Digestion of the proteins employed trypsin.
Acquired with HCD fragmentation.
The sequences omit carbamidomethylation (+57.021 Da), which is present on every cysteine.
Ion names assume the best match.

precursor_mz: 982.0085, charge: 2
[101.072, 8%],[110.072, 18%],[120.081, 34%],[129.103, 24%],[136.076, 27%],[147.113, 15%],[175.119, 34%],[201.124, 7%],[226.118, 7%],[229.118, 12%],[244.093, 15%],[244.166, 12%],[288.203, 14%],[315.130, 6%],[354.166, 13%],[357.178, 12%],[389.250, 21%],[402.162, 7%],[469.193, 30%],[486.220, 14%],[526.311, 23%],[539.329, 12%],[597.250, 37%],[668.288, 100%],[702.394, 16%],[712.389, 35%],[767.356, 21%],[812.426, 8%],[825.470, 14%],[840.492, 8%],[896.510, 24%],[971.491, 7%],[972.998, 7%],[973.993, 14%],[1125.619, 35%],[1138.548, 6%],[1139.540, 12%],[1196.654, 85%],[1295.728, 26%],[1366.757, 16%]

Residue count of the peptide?
17 residues long.

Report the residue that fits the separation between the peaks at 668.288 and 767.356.
They sit 99.068 apart, and that matches valine (V) (residue mass 99.068).

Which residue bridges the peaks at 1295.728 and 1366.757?
The interval measures 71.029 and matches alanine (A), residue mass 71.037.

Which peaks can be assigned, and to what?
y1: 175.119
y2: 288.203
y3: 389.250
y4: 526.311
y5: 712.389
y6: 825.470
y7: 896.510
y9: 1125.619
y10: 1196.654
y11: 1295.728
y12: 1366.757
b3: 354.166
b4: 469.193
b5: 597.250
b6: 668.288
b7: 767.356
b11: 1138.548
p-H2O++: 972.998
int. LD-CO: 201.124
int. LD: 229.118
int. DQ: 244.093
int. DQA: 315.130
int. LDQ: 357.178
int. ELDQ: 486.220
imm. Q: 101.072
imm. H: 110.072

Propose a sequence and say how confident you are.
[Gln->pyro-Glu]-QELDQAVATQALWHTLR (almost certain, 99%)

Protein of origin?
ALS2 C-terminal-like protein (ALS2CL, Q60I27), residues 202 to 218.

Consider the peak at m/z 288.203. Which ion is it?
You are looking at y2 at m/z 288.203, which corresponds to the last 2 residues (LR), charge 1+.